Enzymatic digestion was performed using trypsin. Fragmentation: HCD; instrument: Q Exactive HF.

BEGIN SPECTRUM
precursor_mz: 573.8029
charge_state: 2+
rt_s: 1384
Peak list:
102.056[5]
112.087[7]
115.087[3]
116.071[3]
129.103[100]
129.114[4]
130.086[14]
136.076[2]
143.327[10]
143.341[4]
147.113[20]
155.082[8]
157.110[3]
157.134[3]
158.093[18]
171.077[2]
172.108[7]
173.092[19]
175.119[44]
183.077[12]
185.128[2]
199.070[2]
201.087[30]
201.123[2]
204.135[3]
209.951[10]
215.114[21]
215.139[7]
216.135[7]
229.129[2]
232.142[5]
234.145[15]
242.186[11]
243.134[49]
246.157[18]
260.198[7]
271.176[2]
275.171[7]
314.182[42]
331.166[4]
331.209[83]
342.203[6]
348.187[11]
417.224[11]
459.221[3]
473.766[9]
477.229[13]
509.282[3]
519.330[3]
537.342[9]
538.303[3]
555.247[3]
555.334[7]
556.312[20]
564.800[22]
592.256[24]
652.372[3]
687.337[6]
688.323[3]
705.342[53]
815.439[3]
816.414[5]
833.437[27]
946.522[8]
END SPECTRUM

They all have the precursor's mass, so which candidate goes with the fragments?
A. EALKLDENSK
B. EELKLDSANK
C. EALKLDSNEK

Candidate A, EALKLDENSK. A count of matched b and y ions gives 12 for A, 2 for B and 10 for C.

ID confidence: 99%
Peak labels:
  102.056 a1
  129.103 y1-H2O
  130.086 y1-NH3
  147.113 y1
  173.092 a2
  183.077 b2-H2O
  201.087 b2
  216.135 y2-H2O
  234.145 y2
  331.166 y3-NH3
  348.187 y3
  417.224 y7²⁺
  459.221 y4-H2O
  473.766 y8²⁺
  477.229 y4
  509.282 y9²⁺
  537.342 b5-H2O
  564.800 prec-H2O²⁺
  592.256 y5
  652.372 b6-H2O
  687.337 y6-H2O
  688.323 y6-NH3
  705.342 y6
  815.439 y7-H2O
  816.414 y7-NH3
  833.437 y7
  946.522 y8